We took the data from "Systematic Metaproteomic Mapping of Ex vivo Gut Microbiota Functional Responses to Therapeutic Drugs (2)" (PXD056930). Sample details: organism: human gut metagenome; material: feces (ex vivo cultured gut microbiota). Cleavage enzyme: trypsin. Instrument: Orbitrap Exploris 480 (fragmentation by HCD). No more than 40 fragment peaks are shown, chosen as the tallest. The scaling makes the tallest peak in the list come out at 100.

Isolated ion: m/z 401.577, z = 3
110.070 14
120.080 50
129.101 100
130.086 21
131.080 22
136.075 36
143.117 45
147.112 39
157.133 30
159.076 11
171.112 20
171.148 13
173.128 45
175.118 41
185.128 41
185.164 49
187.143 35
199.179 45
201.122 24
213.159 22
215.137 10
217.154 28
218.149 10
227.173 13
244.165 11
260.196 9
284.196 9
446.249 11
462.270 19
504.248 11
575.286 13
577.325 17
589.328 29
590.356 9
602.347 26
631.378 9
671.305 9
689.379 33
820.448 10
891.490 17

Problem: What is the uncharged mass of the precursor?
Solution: 1201.709 Da = 3 × (m/z − 1.00728).

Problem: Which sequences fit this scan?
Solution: VLVATEKPFAK, 99%

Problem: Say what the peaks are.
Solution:
  120.080 Imm-F
  129.101 y1-H2O
  130.086 y1-NH3
  147.112 y1
  185.164 a2
  201.122 y2-NH3
  213.159 b2
  218.149 y2
  284.196 internal-LVA
  446.249 y8++
  462.270 y4
  820.448 y7
  891.490 y8